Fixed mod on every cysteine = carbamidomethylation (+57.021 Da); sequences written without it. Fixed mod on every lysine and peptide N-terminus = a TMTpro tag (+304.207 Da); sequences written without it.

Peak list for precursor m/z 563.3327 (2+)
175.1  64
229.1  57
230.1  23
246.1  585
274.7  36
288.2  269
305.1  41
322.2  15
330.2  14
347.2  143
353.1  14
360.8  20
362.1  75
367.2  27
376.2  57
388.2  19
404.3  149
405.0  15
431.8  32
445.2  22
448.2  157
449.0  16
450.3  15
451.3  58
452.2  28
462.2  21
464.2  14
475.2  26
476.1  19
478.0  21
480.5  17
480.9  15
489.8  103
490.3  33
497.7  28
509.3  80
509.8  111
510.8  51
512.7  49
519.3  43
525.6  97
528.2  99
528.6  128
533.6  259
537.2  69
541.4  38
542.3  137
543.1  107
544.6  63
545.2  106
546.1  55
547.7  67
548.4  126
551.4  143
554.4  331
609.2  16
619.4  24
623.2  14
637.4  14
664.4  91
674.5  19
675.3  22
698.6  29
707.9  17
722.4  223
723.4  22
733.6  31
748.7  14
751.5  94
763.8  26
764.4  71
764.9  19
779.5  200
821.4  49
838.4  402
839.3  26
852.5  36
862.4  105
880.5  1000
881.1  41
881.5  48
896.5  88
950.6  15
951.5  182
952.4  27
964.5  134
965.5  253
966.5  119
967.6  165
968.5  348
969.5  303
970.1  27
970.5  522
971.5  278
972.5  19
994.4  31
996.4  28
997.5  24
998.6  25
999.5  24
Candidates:
1. VFLSEAR | highly likely, 95%
PTMs: only the fixed ones | Calculated monoisotopic mass: 1124.6514 Da | Error: -0.5 ppm | Intensity explained: 36% | Backbone bonds with an ion: 6 of 6 | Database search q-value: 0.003 | Neutral mass: 1124.651 Da
Explained peaks:
* 175.1 = y1
* 229.1 = y2-17
* 246.1 = y2
* 288.2 = y5^2
* 376.2 = a1
* 404.3 = b1
* 445.2 = y4-17
* 462.2 = y4
* 551.4 = b2
* 554.4 = precursor-18^2
* 664.4 = b3
* 722.4 = y6
* 723.4 = y6 13C
* 751.5 = b4
* 852.5 = a5
* 862.4 = b5-18
* 880.5 = b5
* 951.5 = b6
* 952.4 = b6 13C

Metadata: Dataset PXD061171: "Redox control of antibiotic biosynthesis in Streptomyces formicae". The sample derives from Streptomyces formicae. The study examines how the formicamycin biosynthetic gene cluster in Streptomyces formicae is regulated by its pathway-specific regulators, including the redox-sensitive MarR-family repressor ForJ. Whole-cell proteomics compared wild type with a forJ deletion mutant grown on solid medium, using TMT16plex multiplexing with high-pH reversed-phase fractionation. Conditions of this sample: material: whole-cell biomass; medium: SFM agar; time: 5 days growth. The protein sample was treated with trypsin for digestion. Recorded with CID fragmentation (instrument: Orbitrap Eclipse). Expect fragment mass errors of up to 0.5 m/z.